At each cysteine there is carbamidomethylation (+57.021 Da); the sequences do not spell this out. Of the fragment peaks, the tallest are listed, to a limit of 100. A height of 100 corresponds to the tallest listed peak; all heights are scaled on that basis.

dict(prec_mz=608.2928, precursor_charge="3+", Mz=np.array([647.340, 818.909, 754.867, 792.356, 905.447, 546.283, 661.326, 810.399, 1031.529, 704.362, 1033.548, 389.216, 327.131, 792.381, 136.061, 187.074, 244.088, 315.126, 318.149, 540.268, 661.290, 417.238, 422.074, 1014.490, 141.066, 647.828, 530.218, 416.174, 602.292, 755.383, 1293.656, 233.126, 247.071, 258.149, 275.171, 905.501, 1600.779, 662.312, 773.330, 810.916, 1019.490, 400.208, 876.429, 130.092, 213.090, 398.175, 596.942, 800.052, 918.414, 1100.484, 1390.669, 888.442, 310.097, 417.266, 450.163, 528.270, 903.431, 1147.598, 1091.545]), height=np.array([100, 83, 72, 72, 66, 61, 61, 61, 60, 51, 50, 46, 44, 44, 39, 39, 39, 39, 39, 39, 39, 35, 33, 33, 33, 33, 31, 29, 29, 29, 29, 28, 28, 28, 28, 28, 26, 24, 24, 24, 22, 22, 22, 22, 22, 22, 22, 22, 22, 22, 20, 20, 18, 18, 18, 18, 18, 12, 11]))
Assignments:
y2: 275.17
y4: 417.24
y5: 546.28
y6: 661.33
y7: 792.36
y8: 905.45
y9: 1033.55
y11: 1293.66
y11++: 647.34
y12++: 704.36
y13++: 754.87
y14++: 818.91
y15++: 876.43
b2: 187.07
b3: 315.13
b4: 416.17
b5: 530.22
b8: 918.41
b9: 1031.53
y2-NH3: 258.15
y5-H2O: 528.27
y12-NH3: 1390.67
y14-NH3++: 810.40
b4-H2O: 398.18
b9-NH3: 1014.49
p-H2O+++: 602.29
Proposed sequence: ADQTNPYKLMDEAAQK - firm
PTMs: none | Error: -0.1 ppm | Explained intensity: 56% | Cleavages seen: 12 of 15 | From protein: Intermembrane phospholipid transport system binding protein MlaC (mlaC, P0ADV7) | Protein's organism: Escherichia coli | Observed mass: 1821.857 Da | Specificity: one end was not made by the enzyme | Order not shown by the fragments: P6-Y7, Q15-K16

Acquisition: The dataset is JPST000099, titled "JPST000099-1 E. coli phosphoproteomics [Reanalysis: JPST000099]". The sample is from Escherichia coli. Sample conditions: extract: phosphopeptide enrichment. The proteins were cleaved with trypsin. Instrument: TripleTOF 5600.